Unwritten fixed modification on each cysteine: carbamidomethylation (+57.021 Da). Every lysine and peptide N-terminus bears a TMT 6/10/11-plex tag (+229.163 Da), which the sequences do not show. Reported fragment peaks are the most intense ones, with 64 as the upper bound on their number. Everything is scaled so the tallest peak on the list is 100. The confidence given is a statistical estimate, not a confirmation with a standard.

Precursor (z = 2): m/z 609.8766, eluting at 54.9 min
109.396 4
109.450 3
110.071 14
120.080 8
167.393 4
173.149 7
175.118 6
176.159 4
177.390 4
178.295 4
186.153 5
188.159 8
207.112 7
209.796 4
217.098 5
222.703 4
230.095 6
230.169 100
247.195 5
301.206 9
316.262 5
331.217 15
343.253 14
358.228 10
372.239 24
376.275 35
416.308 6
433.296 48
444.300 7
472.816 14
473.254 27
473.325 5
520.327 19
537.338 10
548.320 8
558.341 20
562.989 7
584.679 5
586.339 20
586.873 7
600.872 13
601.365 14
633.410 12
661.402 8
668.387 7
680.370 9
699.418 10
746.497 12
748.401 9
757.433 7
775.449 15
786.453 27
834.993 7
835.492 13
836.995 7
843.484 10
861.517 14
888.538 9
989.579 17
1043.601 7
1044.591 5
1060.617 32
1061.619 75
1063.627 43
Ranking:
#1 QDILSGK 99%
Formula: C48[13C]8H97N11[15N]2O16
Theoretical neutral mass: 1217.7385 Da
Precursor error: +0.1 ppm
Bonds covered: 6 of 6
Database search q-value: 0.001
Organism: Felis catus
Precursor neutral mass: 1217.739 Da
Assignments:
230.169 → whole tag
358.228 → b1
376.275 → y1
433.296 → y2
473.254 → b2
520.327 → y3
558.341 → a3
586.339 → b3
600.872 → prec-H2O^2
601.365 → prec-NH3^2
633.410 → y4
699.418 → b4
746.497 → y5
786.453 → b5
843.484 → b6
861.517 → y6

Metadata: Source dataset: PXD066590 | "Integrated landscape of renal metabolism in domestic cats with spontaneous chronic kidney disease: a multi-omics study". organism=Felis catus. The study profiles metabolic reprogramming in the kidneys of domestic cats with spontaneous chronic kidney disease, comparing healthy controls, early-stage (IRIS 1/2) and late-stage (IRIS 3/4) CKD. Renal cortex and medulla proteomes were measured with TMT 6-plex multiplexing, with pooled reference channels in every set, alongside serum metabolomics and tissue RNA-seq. Cleaved with trypsin. MS used: Orbitrap Fusion Lumos.